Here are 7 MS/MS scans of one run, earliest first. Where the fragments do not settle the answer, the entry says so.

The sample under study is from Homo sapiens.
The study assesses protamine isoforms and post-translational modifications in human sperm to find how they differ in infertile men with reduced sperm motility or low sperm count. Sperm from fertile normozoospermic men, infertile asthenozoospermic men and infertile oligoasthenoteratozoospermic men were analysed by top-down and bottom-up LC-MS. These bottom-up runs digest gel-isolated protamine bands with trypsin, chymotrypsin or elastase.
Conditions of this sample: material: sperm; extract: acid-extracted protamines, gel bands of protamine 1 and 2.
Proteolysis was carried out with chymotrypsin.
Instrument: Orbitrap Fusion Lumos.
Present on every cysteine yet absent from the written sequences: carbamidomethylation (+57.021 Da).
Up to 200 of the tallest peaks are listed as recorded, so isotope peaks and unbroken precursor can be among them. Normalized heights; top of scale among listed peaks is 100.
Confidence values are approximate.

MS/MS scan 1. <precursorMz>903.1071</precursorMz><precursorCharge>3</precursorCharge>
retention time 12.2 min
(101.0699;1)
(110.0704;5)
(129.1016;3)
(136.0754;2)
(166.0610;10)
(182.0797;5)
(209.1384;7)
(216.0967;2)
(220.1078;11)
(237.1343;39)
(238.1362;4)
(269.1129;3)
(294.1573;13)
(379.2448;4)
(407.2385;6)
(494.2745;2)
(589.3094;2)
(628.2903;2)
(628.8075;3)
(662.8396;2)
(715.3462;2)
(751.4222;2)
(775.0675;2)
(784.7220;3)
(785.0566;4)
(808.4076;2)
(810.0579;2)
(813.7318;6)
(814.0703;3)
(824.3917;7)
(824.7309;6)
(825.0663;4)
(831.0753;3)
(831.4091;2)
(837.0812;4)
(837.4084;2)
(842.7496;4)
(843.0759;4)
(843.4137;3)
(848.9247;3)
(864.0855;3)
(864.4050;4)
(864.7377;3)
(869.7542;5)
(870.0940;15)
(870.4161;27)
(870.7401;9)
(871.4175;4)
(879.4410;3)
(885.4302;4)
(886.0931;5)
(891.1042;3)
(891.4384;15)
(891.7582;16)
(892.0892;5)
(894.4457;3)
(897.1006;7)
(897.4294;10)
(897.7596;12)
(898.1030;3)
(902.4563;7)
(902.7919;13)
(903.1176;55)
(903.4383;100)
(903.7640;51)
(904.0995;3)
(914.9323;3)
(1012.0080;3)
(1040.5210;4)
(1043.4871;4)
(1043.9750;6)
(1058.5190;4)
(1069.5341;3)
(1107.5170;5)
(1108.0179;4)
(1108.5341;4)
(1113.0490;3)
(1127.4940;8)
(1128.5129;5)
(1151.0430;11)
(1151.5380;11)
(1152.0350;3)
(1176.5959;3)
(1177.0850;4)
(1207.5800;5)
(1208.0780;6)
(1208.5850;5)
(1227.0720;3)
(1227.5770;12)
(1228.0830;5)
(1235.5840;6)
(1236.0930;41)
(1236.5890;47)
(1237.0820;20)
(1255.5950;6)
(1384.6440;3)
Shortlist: {"VHGLSKEQASASGAQ(+0.98)KGRTQGGSQSSY": "85%", "VHGLSKEQ(+0.98)ASASGAQKGRTQGGSQSSY": "5%"}
The peaks do not settle the modification site.
Chemical formula: C110H179N37O43
Precursor mass error: +1.4 ppm
Intensity explained: 47%
Precursor neutral mass: 2706.299 Da
Order not shown by the fragments: V1-H2, A9-A14, G17-Q20, G22-Q24
Peak assignments under the best match: 101.0699 is immonium Q; 110.0704 is immonium H; 136.0754 is immonium Y; 182.0797 is y1; 209.1384 is a2; 216.0967 is internal SQ; 237.1343 is b2; 238.1362 is b2 iso1; 269.1129 is y2; 294.1573 is b3; 379.2448 is a4; 407.2385 is b4; 494.2745 is b5; 589.3094 is b12-H2O++; 751.4222 is b7; 824.3917 is y25+++; 824.7309 is y25+++ iso1; 825.0663 is y25+++ iso2; 870.4161 is y18-H2O++; 897.1006 is precursor-H2O+++; 897.4294 is precursor-H2O+++ iso1; 897.7596 is precursor-H2O+++ iso2; 914.9323 is y19++; 1012.0080 is b20++; 1040.5210 is b21++; 1043.4871 is y21++; 1107.5170 is y22++; 1108.0179 is y22++ iso1; 1127.4940 is y11; 1151.0430 is y23++; 1151.5380 is y23++ iso1; 1152.0350 is y23++ iso2; 1176.5959 is b24++; 1207.5800 is y24++; 1208.0780 is y24++ iso1; 1208.5850 is y24++ iso2; 1227.0720 is y25-H2O++; 1227.5770 is y25-NH3++; 1228.0830 is y25-NH3++ iso1; 1235.5840 is b13-NH3; 1236.0930 is y25++; 1236.5890 is y25++ iso1; 1237.0820 is y25++ iso2; 1255.5950 is y12; 1384.6440 is y13

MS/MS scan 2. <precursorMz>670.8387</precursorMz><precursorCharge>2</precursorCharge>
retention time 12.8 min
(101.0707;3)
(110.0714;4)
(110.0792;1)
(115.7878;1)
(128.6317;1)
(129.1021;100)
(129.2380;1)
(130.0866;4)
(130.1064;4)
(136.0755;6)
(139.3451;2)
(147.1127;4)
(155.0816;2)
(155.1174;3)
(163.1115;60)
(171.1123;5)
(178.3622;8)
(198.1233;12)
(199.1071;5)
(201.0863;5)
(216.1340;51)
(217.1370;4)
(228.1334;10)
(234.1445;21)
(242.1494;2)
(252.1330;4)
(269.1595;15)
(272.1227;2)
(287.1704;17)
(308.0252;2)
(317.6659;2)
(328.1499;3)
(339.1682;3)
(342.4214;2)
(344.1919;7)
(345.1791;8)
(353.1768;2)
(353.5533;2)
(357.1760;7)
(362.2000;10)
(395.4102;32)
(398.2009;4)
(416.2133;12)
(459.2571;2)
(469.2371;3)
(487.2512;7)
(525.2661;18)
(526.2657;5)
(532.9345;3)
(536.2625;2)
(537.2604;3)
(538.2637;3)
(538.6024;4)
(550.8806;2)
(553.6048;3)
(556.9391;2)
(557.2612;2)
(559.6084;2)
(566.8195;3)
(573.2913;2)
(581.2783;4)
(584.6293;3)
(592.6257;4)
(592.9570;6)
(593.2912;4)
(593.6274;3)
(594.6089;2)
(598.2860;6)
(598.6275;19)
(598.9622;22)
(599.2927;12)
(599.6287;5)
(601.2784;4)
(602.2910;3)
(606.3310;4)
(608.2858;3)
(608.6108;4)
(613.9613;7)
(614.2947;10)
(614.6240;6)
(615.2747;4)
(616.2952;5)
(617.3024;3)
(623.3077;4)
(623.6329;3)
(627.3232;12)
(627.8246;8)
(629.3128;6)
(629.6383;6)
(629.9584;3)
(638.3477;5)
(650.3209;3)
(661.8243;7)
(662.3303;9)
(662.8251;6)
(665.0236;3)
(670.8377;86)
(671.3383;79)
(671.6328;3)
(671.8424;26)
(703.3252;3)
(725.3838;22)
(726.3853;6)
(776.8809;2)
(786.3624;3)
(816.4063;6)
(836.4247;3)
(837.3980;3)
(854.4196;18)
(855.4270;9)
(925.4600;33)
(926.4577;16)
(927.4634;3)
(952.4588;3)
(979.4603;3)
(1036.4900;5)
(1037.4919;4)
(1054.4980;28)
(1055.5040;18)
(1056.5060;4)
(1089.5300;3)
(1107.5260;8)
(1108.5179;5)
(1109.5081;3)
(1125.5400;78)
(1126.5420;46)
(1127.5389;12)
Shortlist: {"SKAEAESLYQSK": "90%"}
Chemical formula: C57H93N15O22
Precursor mass error: +0.7 ppm
Intensity explained: 71%
Precursor neutral mass: 1339.663 Da
Order not shown by the fragments: none
Peak assignments: 101.0707 is immonium Q; 129.1021 is y1-H2O; 130.0866 is y1-NH3; 130.1064 is y1-H2O iso1; 136.0755 is immonium Y; 147.1127 is y1; 198.1233 is b2-H2O; 199.1071 is b2-NH3; 201.0863 is internal AE; 216.1340 is b2; 217.1370 is b2 iso1; 234.1445 is y2; 269.1595 is b3-H2O; 272.1227 is internal AEA; 287.1704 is b3; 344.1919 is y3-H2O; 345.1791 is y3-NH3; 362.2000 is y3; 398.2009 is b4-H2O; 416.2133 is b4; 459.2571 is a5; 469.2371 is b5-H2O; 487.2512 is b5; 525.2661 is y4; 526.2657 is y4 iso1; 598.2860 is b6-H2O; 616.2952 is b6; 617.3024 is b6 iso1; 627.3232 is y11++; 627.8246 is y11++ iso1; 638.3477 is y5; 661.8243 is precursor-H2O++; 662.3303 is precursor-NH3++; 670.8377 is precursor++; 671.3383 is precursor++ iso1; 671.8424 is precursor++ iso2; 703.3252 is b7; 725.3838 is y6; 726.3853 is y6 iso1; 816.4063 is b8; 836.4247 is y7-H2O; 837.3980 is y7-NH3; 854.4196 is y7; 855.4270 is y7 iso1; 925.4600 is y8; 926.4577 is y8 iso1; 927.4634 is y8 iso2; 979.4603 is b9; 1036.4900 is y9-H2O; 1037.4919 is y9-H2O iso1; 1054.4980 is y9; 1055.5040 is y9 iso1; 1056.5060 is y9 iso2; 1089.5300 is b10-H2O; 1107.5260 is b10; 1125.5400 is y10; 1126.5420 is y10 iso1; 1127.5389 is y10 iso2

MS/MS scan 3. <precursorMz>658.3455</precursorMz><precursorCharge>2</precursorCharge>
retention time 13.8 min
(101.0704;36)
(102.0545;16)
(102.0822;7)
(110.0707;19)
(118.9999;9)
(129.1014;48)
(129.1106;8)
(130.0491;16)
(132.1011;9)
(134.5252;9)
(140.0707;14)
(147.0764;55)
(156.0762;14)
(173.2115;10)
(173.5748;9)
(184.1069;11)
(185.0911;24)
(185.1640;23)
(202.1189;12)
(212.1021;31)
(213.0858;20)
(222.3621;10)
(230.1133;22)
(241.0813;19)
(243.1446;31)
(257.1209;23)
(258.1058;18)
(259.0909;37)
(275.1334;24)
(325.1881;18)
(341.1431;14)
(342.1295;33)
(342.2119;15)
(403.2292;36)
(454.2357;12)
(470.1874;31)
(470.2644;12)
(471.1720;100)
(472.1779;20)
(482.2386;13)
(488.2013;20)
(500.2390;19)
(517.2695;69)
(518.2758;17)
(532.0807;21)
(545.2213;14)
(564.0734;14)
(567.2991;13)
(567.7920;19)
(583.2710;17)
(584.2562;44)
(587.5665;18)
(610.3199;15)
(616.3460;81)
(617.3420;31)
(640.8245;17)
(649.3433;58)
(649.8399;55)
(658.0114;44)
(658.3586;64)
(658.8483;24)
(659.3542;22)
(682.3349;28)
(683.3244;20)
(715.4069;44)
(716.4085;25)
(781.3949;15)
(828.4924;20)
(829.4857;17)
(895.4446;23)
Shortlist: {"QTEELVVNKQQ": "99%"}
Chemical formula: C55H94N16O21
Precursor mass error: -1.1 ppm
Intensity explained: 64%
Precursor neutral mass: 1314.676 Da
Specificity: one end was not made by the enzyme
Order not shown by the fragments: Q1-T2
Peak assignments: 101.0704 is a1; 102.0545 is immonium E; 130.0491 is y1-NH3; 147.0764 is y1; 202.1189 is a2; 212.1021 is b2-H2O; 213.0858 is b2-NH3; 230.1133 is b2; 241.0813 is internal EE-H2O; 243.1446 is internal NK; 258.1058 is y2-NH3; 259.0909 is internal EE; 275.1334 is y2; 341.1431 is b3-H2O; 342.1295 is b3-NH3; 342.2119 is internal VNK; 403.2292 is y3; 470.1874 is b4-H2O; 470.2644 is y8-H2O++; 471.1720 is b4-NH3; 472.1779 is b4-NH3 iso1; 488.2013 is b4; 500.2390 is y4-NH3; 517.2695 is y4; 518.2758 is y4 iso1; 583.2710 is b5-H2O; 584.2562 is b5-NH3; 616.3460 is y5; 649.3433 is precursor-H2O++; 649.8399 is precursor-H2O++ iso1; 682.3349 is b6-H2O; 683.3244 is b6-NH3; 715.4069 is y6; 716.4085 is y6 iso1; 828.4924 is y7; 895.4446 is b8-H2O

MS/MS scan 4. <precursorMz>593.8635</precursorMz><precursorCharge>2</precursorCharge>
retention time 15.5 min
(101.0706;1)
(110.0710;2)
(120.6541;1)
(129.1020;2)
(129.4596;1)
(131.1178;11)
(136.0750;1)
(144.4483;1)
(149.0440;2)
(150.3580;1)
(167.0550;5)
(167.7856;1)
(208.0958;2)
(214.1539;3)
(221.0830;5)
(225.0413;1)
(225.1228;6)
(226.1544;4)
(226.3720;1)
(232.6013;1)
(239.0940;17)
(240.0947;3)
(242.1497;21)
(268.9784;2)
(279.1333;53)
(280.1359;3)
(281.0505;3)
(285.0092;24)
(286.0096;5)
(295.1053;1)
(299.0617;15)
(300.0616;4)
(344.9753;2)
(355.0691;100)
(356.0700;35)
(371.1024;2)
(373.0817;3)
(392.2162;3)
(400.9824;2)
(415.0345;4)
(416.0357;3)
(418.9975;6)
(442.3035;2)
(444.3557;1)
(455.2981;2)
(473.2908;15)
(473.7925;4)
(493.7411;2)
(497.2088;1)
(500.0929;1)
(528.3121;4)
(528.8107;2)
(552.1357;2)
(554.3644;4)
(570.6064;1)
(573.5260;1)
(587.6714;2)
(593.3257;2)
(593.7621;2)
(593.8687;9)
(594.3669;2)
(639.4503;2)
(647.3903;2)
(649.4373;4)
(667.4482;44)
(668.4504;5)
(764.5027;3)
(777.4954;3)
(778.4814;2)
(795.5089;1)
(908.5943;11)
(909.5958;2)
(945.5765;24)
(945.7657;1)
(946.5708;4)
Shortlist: {"IQPKTKVIPY": "60%"}
Precursor neutral mass: 1185.712 Da
Peak assignments: 101.0706 is immonium Q; 136.0750 is immonium Y; 214.1539 is a2; 225.1228 is b2-NH3; 242.1497 is b2; 279.1333 is y2; 280.1359 is y2 iso1; 392.2162 is y3; 442.3035 is internal TKVI; 455.2981 is internal PKTK; 473.2908 is y8++; 473.7925 is y8++ iso1; 528.3121 is y9-H2O++; 528.8107 is y9-H2O++ iso1; 554.3644 is internal PKTKV; 667.4482 is internal PKTKVI; 668.4504 is internal PKTKVI iso1; 777.4954 is b7-H2O; 778.4814 is b7-NH3; 795.5089 is b7; 908.5943 is b8; 909.5958 is b8 iso1; 945.5765 is y8

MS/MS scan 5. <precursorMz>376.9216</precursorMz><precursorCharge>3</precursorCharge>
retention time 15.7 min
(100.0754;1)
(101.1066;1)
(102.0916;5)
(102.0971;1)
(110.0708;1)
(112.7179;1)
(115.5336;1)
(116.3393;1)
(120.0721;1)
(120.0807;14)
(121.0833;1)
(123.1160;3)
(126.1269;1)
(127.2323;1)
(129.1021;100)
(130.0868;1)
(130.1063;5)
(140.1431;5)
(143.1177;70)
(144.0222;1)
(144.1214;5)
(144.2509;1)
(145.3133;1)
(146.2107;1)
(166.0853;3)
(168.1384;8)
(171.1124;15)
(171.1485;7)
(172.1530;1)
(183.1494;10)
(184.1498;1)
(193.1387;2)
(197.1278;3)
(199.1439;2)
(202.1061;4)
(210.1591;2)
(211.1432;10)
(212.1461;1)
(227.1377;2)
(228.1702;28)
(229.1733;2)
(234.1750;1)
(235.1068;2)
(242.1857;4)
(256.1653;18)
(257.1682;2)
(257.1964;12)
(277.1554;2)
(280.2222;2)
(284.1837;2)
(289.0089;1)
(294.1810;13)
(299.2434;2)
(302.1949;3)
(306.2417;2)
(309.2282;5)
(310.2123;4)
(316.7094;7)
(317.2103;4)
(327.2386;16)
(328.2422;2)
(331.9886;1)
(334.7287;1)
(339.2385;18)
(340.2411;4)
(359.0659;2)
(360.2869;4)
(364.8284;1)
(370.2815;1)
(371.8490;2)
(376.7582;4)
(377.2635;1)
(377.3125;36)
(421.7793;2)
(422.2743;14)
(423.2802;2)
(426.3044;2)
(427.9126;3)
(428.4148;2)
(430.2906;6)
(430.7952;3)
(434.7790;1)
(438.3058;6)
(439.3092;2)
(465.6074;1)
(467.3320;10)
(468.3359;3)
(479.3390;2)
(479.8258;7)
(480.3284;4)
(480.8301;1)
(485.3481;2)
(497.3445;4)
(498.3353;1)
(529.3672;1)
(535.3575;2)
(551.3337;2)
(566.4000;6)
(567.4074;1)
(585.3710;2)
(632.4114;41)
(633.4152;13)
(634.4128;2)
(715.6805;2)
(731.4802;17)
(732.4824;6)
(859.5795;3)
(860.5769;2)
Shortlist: {"AVVKVPLKKF": "99%"}
Chemical formula: C56H97N13O11
Precursor mass error: -0.1 ppm
Intensity explained: 49%
Precursor neutral mass: 1127.743 Da
Specificity: one end was not made by the enzyme
Order not shown by the fragments: A1-V2
Peak assignments: 101.1066 is immonium K; 120.0807 is immonium F; 121.0833 is immonium F iso1; 143.1177 is a2; 144.1214 is a2 iso1; 166.0853 is y1; 171.1124 is b2; 242.1857 is a3; 277.1554 is y2-NH3; 294.1810 is y2; 310.2123 is internal VPL; 316.7094 is y5++; 317.2103 is y5++ iso1; 327.2386 is internal VVK; 328.2422 is internal VVK iso1; 339.2385 is internal PLK; 340.2411 is internal PLK iso1; 370.2815 is internal LKK; 421.7793 is y7-NH3++; 422.2743 is y3; 423.2802 is y3 iso1; 426.3044 is internal VVKV; 430.2906 is y7++; 430.7952 is y7++ iso1; 438.3058 is internal KVPL; 439.3092 is internal KVPL iso1; 467.3320 is internal PLKK; 468.3359 is internal PLKK iso1; 479.3390 is b5-H2O; 479.8258 is y8++; 480.3284 is y8++ iso1; 480.8301 is y8++ iso2; 497.3445 is b5; 535.3575 is y4; 632.4114 is y5; 633.4152 is y5 iso1; 634.4128 is y5 iso2; 731.4802 is y6; 732.4824 is y6 iso1; 859.5795 is y7; 860.5769 is y7 iso1

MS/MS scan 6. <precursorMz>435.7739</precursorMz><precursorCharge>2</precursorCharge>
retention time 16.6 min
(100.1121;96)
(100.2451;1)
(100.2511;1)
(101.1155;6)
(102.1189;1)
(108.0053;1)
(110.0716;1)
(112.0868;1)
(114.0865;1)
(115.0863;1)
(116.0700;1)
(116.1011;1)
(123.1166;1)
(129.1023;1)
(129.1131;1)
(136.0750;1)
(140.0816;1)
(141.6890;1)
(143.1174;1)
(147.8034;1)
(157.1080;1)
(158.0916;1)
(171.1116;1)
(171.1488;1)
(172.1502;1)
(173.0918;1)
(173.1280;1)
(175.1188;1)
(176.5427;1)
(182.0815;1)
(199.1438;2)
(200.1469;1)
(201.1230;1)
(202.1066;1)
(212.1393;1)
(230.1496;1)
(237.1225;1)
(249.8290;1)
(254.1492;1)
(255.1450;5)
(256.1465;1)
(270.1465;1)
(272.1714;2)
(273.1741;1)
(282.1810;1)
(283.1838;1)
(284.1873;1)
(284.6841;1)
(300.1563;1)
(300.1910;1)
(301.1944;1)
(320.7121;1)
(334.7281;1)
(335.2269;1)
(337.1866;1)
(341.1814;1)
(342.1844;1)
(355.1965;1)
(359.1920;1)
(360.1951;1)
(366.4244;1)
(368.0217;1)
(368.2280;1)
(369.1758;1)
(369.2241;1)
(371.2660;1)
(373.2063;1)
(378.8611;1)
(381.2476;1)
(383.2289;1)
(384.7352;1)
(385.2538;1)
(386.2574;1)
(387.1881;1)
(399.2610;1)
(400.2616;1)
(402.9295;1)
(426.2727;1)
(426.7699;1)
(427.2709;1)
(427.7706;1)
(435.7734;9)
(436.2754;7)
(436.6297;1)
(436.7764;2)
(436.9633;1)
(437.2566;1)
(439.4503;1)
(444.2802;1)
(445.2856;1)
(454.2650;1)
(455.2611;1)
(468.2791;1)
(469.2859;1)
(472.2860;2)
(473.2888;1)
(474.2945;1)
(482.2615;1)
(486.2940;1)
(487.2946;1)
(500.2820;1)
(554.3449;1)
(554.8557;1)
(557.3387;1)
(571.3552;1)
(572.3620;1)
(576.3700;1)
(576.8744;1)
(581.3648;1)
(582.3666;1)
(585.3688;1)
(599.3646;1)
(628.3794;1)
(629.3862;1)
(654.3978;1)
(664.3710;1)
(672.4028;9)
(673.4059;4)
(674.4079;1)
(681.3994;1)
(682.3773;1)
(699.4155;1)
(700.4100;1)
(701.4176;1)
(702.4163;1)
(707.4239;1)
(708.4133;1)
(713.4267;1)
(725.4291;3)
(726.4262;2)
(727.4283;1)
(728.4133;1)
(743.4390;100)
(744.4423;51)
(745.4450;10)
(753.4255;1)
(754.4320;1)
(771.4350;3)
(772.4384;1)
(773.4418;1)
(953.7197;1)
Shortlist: {"VVTVRVPT": "80%"}
Precursor neutral mass: 869.533 Da
Peak assignments: 112.0868 is immonium R-NH3; 129.1131 is immonium R; 171.1488 is a2; 172.1502 is a2 iso1; 199.1438 is b2; 200.1469 is b2 iso1; 282.1810 is b3-H2O; 300.1910 is b3; 301.1944 is b3 iso1; 371.2660 is a4; 381.2476 is b4-H2O; 399.2610 is b4; 400.2616 is b4 iso1; 426.7699 is precursor-H2O++; 427.2709 is precursor-H2O++ iso1; 427.7706 is precursor-H2O++ iso2; 435.7734 is precursor++; 436.2754 is precursor++ iso1; 436.7764 is precursor++ iso2; 455.2611 is y4-NH3; 472.2860 is y4; 473.2888 is y4 iso1; 474.2945 is y4 iso2; 571.3552 is y5; 572.3620 is y5 iso1; 654.3978 is y6-H2O; 672.4028 is y6; 673.4059 is y6 iso1; 674.4079 is y6 iso2

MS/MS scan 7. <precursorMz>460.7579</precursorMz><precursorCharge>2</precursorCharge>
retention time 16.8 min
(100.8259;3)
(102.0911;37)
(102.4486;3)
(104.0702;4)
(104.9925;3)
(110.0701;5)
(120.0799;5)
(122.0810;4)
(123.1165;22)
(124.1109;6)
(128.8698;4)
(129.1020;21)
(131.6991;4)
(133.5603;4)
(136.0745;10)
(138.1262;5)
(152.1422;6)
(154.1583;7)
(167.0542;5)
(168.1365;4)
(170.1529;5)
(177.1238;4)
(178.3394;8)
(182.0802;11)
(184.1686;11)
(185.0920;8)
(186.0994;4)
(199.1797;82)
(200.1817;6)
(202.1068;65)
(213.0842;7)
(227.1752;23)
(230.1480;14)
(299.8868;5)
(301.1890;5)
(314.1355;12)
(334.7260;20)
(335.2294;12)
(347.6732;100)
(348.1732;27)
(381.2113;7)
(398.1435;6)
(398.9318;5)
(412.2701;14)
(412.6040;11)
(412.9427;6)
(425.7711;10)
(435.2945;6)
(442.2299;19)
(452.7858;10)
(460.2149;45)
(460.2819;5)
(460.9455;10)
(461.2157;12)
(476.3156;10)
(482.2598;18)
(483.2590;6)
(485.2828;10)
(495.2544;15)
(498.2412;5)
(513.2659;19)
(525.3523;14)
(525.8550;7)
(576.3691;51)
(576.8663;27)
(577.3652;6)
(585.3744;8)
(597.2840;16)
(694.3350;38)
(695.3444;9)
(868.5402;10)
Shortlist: {"LLPDTKAY": "99%"}
Chemical formula: C43H69N9O13
Precursor mass error: -0.3 ppm
Intensity explained: 39%
Precursor neutral mass: 919.501 Da
Order not shown by the fragments: K6-A7
Peak assignments: 136.0745 is immonium Y; 182.0802 is y1; 199.1797 is a2; 200.1817 is a2 iso1; 227.1752 is b2; 314.1355 is internal PDT; 347.6732 is y6++; 348.1732 is y6++ iso1; 381.2113 is y3; 442.2299 is internal PDTK; 482.2598 is y4; 483.2590 is y4 iso1; 513.2659 is internal PDTKA; 597.2840 is y5; 694.3350 is y6; 695.3444 is y6 iso1